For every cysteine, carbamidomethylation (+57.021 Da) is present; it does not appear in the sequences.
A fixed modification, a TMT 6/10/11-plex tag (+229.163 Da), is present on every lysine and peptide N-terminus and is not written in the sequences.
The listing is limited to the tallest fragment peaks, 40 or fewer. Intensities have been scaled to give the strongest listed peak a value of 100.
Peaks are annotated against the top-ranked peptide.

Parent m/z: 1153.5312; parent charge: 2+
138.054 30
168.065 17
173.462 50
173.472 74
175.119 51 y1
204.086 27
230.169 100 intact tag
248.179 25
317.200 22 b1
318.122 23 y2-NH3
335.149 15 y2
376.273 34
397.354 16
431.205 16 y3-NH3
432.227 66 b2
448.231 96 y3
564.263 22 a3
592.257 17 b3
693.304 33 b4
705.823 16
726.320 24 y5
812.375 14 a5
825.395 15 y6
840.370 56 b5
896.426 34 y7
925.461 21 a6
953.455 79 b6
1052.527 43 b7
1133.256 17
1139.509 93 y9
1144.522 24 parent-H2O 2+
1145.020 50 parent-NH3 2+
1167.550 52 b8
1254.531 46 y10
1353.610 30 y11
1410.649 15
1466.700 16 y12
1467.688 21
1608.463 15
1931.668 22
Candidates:
  SDCTFLVDNEAVYDICR, 99%
Mods: only the fixed ones; Calculated mass: 2305.0558 Da; Precursor error: -3.4 ppm; Intensity explained: 74%; Bonds covered: 14 of 16; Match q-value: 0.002; Precursor neutral mass: 2305.048 Da; Peptide ends: one end was not made by the enzyme

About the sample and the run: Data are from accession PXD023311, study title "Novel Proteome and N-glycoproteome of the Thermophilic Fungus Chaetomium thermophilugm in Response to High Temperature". The biological source of the sample is Thermochaetoides thermophila. Conditions of this sample: strain: CGMCC 3.17990; material: mycelium; medium: CCM medium; time: 3 days growth; temperature: 30, 50 and 55 °C mixed in one TMT set; fraction: 7. The proteins had been digested by trypsin. Acquisition details: instrument Q Exactive Plus, fragmentation HCD.